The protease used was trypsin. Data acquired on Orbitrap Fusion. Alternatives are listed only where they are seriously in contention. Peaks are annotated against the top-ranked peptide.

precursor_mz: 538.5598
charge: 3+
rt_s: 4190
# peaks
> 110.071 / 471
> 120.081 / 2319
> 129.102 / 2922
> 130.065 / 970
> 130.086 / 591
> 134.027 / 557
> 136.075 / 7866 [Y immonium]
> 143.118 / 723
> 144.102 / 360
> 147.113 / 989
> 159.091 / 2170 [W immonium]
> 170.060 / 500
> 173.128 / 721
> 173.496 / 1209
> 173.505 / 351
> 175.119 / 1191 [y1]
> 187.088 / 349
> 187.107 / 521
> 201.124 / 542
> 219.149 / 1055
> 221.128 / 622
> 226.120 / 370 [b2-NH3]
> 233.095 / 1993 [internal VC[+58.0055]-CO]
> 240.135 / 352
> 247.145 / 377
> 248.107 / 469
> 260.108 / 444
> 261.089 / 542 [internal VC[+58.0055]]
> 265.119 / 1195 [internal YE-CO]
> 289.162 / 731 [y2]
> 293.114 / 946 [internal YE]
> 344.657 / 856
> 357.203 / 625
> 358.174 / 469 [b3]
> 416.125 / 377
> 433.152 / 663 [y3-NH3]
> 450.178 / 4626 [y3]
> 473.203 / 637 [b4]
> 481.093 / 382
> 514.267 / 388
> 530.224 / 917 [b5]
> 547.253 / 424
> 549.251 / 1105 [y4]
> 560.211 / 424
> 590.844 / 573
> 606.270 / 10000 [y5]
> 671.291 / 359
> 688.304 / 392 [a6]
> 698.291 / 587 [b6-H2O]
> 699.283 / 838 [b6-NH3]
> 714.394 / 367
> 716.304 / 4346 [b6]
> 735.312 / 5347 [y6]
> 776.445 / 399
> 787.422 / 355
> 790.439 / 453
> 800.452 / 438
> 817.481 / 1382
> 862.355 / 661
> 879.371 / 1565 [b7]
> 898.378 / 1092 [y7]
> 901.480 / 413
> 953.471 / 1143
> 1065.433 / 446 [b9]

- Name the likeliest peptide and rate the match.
  KNDDGWYEGVC[+58.0055]NR
ID confidence: 99%
Other candidates: none found